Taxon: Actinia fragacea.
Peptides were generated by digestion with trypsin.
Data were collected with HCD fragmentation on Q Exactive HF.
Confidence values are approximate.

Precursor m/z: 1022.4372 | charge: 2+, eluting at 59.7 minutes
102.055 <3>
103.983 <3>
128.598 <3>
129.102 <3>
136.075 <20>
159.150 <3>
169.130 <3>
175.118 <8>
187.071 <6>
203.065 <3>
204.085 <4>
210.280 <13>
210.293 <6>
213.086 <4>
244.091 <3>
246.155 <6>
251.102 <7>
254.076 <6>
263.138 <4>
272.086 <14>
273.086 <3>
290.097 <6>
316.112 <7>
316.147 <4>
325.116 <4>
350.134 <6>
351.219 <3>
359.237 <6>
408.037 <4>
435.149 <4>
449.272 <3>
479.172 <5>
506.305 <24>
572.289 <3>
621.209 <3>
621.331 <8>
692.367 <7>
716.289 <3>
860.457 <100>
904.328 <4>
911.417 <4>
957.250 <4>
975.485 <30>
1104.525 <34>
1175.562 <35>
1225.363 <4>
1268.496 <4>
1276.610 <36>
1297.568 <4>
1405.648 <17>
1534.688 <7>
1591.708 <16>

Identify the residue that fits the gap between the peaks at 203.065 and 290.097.
Taking the difference yields 87.032, in agreement with serine (S), residue mass 87.032.

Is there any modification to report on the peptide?
The answer is no.

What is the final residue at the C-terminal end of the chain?
R (arginine).

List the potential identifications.
DSSYGEETAEDPAADFLAR
Certainty: 0.99

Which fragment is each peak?
102.06 = immonium E; 136.08 = immonium Y; 175.12 = y1; 187.07 = internal GE; 203.07 = b2; 213.09 = internal DP; 246.16 = y2; 251.10 = internal SY; 272.09 = b3-18; 290.10 = b3; 316.11 = internal GEE; 350.13 = internal YGE; 359.24 = y3; 435.15 = b4-18; 479.17 = internal YGEE; 506.31 = y4; 621.21 = b6-18; 621.33 = y5; 692.37 = y6; 860.46 = y8; 975.49 = y9; 1104.53 = y10; 1175.56 = y11; 1276.61 = y12; 1405.65 = y13; 1534.69 = y14; 1591.71 = y15

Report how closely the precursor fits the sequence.
The m/z calculates to 1022.4425, so the error is -5.2 ppm.

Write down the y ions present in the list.
y1, y2, y3, y4, y5, y6, y8, y9, y10, y11, y12, y13, y14 and y15.

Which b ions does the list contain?
b2 and b3.

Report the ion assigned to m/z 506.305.
Ion y4 is the peak at m/z 506.305: the last 4 residues (FLAR), charge 1+.